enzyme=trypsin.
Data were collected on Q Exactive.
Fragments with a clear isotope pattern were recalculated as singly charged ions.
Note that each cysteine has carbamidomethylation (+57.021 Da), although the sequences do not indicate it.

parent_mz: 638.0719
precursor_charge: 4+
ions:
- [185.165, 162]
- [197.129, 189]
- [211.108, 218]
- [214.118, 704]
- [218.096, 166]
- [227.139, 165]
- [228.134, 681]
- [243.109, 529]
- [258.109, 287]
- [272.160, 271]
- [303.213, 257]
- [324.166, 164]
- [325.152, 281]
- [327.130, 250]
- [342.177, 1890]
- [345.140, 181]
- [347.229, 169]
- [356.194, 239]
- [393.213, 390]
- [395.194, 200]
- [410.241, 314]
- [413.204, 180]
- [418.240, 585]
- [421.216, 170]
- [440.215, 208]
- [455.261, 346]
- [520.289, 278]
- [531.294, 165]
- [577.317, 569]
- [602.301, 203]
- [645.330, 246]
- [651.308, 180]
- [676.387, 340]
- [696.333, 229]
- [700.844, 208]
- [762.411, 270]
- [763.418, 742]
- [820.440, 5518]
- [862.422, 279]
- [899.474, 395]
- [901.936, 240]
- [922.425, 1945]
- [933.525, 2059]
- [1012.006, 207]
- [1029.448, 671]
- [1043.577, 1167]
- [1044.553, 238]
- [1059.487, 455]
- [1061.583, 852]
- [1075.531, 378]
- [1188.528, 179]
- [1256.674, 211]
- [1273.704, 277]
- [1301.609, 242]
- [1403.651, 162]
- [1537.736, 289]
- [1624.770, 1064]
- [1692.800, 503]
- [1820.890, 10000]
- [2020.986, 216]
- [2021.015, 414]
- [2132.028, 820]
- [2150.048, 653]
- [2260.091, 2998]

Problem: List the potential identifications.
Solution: TAVQESIPVSHVIEHPEYDDRK (99%)

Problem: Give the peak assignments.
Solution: {"197.13": "internal PV", "228.13": "internal VQ", "258.11": "internal QE", "272.16": "b3", "303.21": "y2", "324.17": "internal VSH", "327.13": "internal QES-H2O", "345.14": "internal QES", "418.24": "y3", "421.22": "internal PVSH", "520.29": "internal PVSHV", "645.33": "y16+++", "651.31": "y10++", "696.33": "y5", "700.84": "y11++", "862.42": "y14++", "901.94": "y15-H2O++", "922.43": "y7", "1059.49": "y8", "1075.53": "y18++", "1188.53": "y9", "1301.61": "y10", "1537.74": "y12", "1624.77": "y13", "1820.89": "y15", "2021.02": "y17", "2132.03": "b19", "2150.05": "y18", "2260.09": "y19-H2O"}

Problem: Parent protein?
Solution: Peptidase S1 domain-containing protein (NEMVEDRAFT_v1g124772, A7SNF5), residues 81 to 102.

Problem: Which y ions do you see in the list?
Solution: y2, y3, y5, y7, y8, y9, y10, y11, y12, y13, y14, y15, y16, y17 and y18.

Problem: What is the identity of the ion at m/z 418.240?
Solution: At m/z 418.240: y3, corresponding to the last 3 residues (DRK), charge 1+.

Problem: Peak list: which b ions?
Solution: b3 and b19.